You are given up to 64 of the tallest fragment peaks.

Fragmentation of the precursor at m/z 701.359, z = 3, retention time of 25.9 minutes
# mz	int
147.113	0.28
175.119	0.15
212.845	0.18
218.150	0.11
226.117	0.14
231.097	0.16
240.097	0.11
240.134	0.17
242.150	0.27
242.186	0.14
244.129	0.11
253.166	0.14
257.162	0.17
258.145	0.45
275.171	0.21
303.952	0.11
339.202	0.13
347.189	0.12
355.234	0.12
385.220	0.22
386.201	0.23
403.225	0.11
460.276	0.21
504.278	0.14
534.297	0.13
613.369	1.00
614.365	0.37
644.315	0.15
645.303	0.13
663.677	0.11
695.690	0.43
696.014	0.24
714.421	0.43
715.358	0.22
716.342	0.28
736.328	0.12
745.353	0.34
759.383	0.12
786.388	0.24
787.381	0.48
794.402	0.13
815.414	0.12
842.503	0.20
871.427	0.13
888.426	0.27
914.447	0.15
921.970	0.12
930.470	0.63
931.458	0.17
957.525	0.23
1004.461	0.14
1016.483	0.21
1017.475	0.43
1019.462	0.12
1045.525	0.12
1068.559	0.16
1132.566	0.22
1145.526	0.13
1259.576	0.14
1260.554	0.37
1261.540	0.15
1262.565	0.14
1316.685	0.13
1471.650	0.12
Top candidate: IRDQ[Deamidated]MAATEQDKTPLQQK (strong)
PTMs: deamidation on Q4
Chemical formula: C87H148N26O32S
Calculated mass: 2101.0474 Da
Residues the ladder does not order: I1-D3, Q4-M5, P14-L15
Fragment assignments: 147.113 is y1+, 231.097 is TE internal, 242.150 is LQ internal, 244.129 is DK internal, 253.166 is b2-NH3+, 257.162 is y2-H2O+, 258.145 is y2-NH3+, 275.171 is y2+, 339.202 is PLQ internal, 385.220 is b3+, 386.201 is y3-NH3+, 403.225 is y3+, 534.297 is y9-H2O++, 613.369 is y5+, 645.303 is b5+, 695.690 is p-NH3+++, 714.421 is y6+, 716.342 is b6+, 745.353 is b13++, 759.383 is a7+, 786.388 is y14-NH3++, 787.381 is b7+, 842.503 is y7+, 888.426 is b8+, 914.447 is b16++, 957.525 is y8+, 1017.475 is b9+, 1068.559 is y9-NH3+, 1145.526 is b10+, 1260.554 is b11+

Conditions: Taxon: Mus musculus. Digestion was done with trypsin. Note that the data were acquired on Q Exactive HF with HCD fragmentation.